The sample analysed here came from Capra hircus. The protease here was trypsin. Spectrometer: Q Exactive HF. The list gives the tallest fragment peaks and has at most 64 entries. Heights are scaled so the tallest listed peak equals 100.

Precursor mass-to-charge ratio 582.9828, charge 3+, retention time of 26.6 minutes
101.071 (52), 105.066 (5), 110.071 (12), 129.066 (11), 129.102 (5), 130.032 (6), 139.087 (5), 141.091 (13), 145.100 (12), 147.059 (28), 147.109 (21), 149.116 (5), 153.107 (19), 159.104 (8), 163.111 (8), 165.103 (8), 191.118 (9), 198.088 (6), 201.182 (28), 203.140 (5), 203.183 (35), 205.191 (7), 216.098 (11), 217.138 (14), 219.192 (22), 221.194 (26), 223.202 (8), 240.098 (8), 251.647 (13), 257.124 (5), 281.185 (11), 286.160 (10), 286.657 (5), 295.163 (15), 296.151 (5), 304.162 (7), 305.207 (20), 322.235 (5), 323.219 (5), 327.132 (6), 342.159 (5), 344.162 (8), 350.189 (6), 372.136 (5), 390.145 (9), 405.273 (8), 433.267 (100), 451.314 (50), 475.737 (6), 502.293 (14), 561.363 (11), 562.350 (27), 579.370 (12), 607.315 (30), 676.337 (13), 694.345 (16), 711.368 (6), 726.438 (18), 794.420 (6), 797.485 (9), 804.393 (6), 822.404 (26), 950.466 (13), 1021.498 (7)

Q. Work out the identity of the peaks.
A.
y1 +K(itraq8) 451.314
y2 +Q 579.370
y3 +F 726.438
y4 +A 797.485
b1 +(itraq8)-Q 433.267
b2 +C(pam) 607.315
b3 +S 694.345
b4 +Q 822.404
b5 +Q 950.466
b6 +A 1021.498
y2-H2O 561.363
y2-NH3 562.350
b3-H2O 676.337
b4-H2O 804.393
a1 405.273
C(pam)SQ internal 390.145
imm. Q 101.071

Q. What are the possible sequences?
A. {"(itraq8)-QC(pam)SQQAFQK(itraq8)": "90%"}

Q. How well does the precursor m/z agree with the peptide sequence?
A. Referenced to the computed m/z of 582.9854, the error is -4.5 ppm.

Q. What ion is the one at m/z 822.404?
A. m/z 822.404 = b4; the first 4 residues (QCSQ), charge 1+.

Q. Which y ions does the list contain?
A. y1, y2, y3 and y4.